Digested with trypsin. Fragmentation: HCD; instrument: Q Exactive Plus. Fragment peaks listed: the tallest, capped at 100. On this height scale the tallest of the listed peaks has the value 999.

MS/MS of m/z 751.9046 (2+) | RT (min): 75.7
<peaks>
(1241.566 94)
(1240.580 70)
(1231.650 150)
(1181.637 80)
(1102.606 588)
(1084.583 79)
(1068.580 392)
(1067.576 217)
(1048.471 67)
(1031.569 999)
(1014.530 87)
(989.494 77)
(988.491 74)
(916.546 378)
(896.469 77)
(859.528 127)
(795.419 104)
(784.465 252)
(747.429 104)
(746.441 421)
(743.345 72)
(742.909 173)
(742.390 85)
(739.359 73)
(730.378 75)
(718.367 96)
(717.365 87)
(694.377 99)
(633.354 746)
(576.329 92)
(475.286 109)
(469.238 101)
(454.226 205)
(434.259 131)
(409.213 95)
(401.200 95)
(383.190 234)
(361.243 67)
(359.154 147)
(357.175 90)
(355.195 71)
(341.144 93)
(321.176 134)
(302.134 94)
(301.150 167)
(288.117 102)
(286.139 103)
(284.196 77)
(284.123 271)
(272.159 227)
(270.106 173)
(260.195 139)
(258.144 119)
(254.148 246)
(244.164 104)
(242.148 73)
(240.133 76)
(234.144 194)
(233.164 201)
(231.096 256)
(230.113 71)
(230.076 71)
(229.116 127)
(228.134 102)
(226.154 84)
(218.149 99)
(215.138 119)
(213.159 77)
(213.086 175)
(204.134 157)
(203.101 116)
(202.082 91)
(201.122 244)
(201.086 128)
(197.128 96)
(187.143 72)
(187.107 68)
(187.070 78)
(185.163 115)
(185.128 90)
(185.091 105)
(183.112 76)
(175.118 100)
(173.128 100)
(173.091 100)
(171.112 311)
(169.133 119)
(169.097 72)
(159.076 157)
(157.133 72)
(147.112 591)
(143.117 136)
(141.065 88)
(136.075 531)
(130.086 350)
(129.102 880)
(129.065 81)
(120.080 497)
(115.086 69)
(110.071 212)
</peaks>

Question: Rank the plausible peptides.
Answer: LGTEADGLIGTNTIK [secure]

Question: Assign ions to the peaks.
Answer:
m/z 147.112: y1 +K
m/z 260.195: y2 +I
m/z 361.243: y3 +T
m/z 475.286: y4 +N
m/z 576.329: y5 +T
m/z 633.354: y6 +G
m/z 746.441: y7 +I
m/z 859.528: y8 +L
m/z 916.546: y9 +G
m/z 1031.569: y10 +D
m/z 1102.606: y11 +A
m/z 1231.650: y12 +E
m/z 171.112: b2 +LG
m/z 272.159: b3 +T
m/z 401.200: b4 +E
m/z 129.102: y1-H2O
m/z 130.086: y1-NH3
m/z 1014.530: y10-NH3
m/z 1084.583: y11-H2O
m/z 254.148: b3-H2O
m/z 383.190: b4-H2O
m/z 454.226: b5-H2O
m/z 739.359: b8-H2O
m/z 143.117: a2
m/z 244.164: a3
m/z 270.106: internal GTE-H2O
m/z 284.123: internal TEA-H2O
m/z 284.196: internal GLI
m/z 286.139: internal DGL
m/z 288.117: internal GTE
m/z 302.134: internal TEA
m/z 357.175: internal ADGL
m/z 359.154: internal GTEA

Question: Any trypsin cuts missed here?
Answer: Zero missed sites.

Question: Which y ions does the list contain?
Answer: y1, y2, y3, y4, y5, y6, y7, y8, y9, y10, y11 and y12.

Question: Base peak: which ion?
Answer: m/z 1031.569 corresponds to y10, i.e. the last 10 residues (DGLIGTNTIK), charge 1+.

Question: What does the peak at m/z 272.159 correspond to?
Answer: At m/z 272.159: b3, corresponding to the first 3 residues (LGT), charge 1+.